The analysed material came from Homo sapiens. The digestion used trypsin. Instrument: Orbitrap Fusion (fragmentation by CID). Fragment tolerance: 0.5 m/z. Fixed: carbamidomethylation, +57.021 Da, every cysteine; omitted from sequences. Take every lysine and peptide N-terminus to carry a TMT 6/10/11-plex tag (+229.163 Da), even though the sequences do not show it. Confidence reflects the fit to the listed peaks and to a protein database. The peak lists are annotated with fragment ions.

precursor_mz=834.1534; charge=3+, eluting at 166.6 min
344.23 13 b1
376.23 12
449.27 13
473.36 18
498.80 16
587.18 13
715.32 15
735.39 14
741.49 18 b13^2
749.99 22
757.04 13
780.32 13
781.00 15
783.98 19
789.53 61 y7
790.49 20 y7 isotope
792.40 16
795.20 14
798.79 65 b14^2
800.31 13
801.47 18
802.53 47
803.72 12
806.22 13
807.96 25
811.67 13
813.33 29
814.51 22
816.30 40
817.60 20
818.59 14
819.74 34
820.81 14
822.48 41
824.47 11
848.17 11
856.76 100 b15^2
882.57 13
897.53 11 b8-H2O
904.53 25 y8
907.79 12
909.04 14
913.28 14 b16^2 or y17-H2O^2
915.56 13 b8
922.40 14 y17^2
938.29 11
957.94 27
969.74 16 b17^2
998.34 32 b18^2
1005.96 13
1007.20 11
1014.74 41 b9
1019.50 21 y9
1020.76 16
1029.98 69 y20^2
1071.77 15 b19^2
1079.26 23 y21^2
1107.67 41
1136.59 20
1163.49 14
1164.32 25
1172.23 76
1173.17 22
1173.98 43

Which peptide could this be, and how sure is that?
NVGSAGVTVVIVRDDLLGFALR [99%]

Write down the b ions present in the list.
b1, b8, b9, b13, b14, b15, b17, b18 and b19.